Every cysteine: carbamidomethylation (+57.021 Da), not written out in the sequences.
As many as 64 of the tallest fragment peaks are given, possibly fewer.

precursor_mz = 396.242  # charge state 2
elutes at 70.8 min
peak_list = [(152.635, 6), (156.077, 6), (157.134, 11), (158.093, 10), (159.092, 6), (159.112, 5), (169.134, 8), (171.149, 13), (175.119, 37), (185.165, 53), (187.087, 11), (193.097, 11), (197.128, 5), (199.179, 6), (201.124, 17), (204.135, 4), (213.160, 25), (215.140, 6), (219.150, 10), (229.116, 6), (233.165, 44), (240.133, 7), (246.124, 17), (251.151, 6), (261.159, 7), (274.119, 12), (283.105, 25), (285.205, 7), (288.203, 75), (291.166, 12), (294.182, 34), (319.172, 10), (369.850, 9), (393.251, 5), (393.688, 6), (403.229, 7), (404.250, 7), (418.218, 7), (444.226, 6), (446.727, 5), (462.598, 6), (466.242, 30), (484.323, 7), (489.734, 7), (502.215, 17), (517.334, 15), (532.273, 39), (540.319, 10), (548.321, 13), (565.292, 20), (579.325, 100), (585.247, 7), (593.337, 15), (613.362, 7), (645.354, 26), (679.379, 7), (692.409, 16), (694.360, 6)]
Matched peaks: {"y1": 175.12, "y3": 319.17, "y4": 466.24, "y5": 579.33, "y6": 692.41, "b2": 213.16, "y1-NH3": 158.09, "a2": 185.17}
Possible identities:
  VILFGSR	very high, 99%
Modified residues: none | Elemental formula: C37H62N10O9 | Theoretical neutral mass: 790.4701 Da | Share of listed intensity explained: 31% | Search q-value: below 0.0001 | Source protein: Polymerase nucleotidyl transferase domain-containing protein (aq_507, O66796) | Organism: Aquifex aeolicus | Stretches of unproven order: G5-S6

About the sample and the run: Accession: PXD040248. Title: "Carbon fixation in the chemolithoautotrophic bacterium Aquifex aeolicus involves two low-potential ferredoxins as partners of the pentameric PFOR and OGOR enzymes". The material is from Aquifex aeolicus. Sample conditions: strain: VF5; material: cells; medium: SME mineral medium with thiosulfate under H2/CO2; time: late exponential phase; extract: total protein extract (5% SDS), S-Trap digestion. The peptides result from digestion with trypsin. Measured on Q Exactive (HCD).